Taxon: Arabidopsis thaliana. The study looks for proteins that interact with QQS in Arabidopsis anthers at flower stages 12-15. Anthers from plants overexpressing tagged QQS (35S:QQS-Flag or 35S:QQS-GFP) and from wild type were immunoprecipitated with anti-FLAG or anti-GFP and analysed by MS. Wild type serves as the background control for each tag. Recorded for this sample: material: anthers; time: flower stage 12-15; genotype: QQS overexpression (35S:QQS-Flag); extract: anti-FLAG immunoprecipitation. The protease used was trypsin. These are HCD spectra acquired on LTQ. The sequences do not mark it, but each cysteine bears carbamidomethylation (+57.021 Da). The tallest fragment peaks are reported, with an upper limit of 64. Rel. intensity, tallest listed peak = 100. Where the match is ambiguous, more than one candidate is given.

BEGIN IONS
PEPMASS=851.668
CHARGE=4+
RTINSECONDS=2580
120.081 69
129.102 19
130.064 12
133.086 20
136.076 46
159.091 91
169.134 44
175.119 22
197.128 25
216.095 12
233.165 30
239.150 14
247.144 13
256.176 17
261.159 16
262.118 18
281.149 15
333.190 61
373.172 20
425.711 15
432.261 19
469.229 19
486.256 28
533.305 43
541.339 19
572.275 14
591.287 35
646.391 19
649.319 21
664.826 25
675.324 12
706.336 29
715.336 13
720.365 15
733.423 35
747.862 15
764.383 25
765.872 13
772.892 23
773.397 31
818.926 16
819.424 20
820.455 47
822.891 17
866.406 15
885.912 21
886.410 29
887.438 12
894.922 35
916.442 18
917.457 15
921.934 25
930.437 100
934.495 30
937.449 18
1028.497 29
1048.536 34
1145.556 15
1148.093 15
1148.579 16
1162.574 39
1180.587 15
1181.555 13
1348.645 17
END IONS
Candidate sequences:
#1 VRPSSAHDSPFFTTNSGAPVWNNNSSLTVGTR [0.99]
Elemental formula: C147H223N45O49
Share of listed intensity explained: 72%
Peak identities:
120.081: b2-NH3^2+
159.091: imm W
169.134: PV-CO internal
175.119: y1
197.128: PV internal
239.150: b2-NH3
256.176: b2
333.190: y3
425.711: b8^2+
432.261: y4
469.229: b9^2+
533.305: y5
591.287: b11^2+
646.391: y6
664.826: b12^2+
706.336: b13-H2O^2+
715.336: b13^2+
733.423: y7
764.383: y14-NH3^2+
765.872: b14^2+
772.892: y14^2+
773.397: y14^2+ iso1
820.455: y8
822.891: b15^2+
866.406: b16^2+
885.912: b17-H2O^2+
886.410: b17-NH3^2+
894.922: b17^2+
917.457: y9-NH3
921.934: b18-NH3^2+
930.437: b18^2+
934.495: y9
937.449: b9
1028.497: b20^2+
1048.536: y10
1145.556: y11-NH3
1162.574: y11
1181.555: b11
1348.645: y12